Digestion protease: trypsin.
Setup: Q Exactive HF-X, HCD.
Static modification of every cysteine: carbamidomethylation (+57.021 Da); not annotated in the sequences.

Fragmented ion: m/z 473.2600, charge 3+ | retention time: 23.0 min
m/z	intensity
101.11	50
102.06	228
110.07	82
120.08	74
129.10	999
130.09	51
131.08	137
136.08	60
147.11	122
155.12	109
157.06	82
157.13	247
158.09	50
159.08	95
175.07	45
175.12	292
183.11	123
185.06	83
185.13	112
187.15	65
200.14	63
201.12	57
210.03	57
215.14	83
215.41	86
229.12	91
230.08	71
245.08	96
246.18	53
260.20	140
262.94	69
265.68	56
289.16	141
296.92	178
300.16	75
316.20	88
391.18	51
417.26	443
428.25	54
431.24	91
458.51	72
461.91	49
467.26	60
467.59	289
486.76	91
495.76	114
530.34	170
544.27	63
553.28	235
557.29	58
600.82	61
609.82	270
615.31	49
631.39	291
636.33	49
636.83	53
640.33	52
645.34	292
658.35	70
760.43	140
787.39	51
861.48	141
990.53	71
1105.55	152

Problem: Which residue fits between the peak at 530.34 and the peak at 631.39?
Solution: Peak-to-peak difference 101.05; matches threonine (T), residue mass 101.05.

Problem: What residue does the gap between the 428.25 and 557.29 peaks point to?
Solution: Spacing 129.04 -> glutamate (E), residue mass 129.04.

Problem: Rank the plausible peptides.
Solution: {"KALDETETIKNR": "99%"}

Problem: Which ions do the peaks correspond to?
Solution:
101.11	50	a1
102.06	228	immonium E
110.07	82	none
120.08	74	none
129.10	999	none
130.09	51	none
131.08	137	none
136.08	60	none
147.11	122	none
155.12	109	none
157.06	82	none
157.13	247	internal AL-28
158.09	50	y1-17
159.08	95	none
175.07	45	none
175.12	292	y1
183.11	123	b2-17
185.06	83	none
185.13	112	internal AL
187.15	65	internal TI-28
200.14	63	b2
201.12	57	internal LD-28
210.03	57	none
215.14	83	internal TI
215.41	86	none
229.12	91	internal LD
230.08	71	none
245.08	96	internal DE
246.18	53	none
260.20	140	none
262.94	69	none
265.68	56	y4^2
289.16	141	y2
296.92	178	none
300.16	75	internal ALD
316.20	88	y5^2
391.18	51	none
417.26	443	y3
428.25	54	b4
431.24	91	y7^2
458.51	72	none
461.91	49	none
467.26	60	parent-18^3
467.59	289	parent-17^3
486.76	91	y8-18^2
495.76	114	y8^2
530.34	170	y4
544.27	63	y9-18^2
553.28	235	y9^2
557.29	58	b5
600.82	61	y10-18^2
609.82	270	y10^2
615.31	49	none
631.39	291	y5
636.33	49	y11-18^2
636.83	53	y11-17^2
640.33	52	b6-18
645.34	292	y11^2
658.35	70	b6
760.43	140	y6
787.39	51	b7
861.48	141	y7
990.53	71	y8
1105.55	152	y9

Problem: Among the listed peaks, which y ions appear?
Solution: y1, y2, y3, y4, y5, y6, y7, y8, y9, y10 and y11.

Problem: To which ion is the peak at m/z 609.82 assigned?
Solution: You are looking at y10^2 at m/z 609.82, which corresponds to the last 10 residues (LDETETIKNR), charge 2+.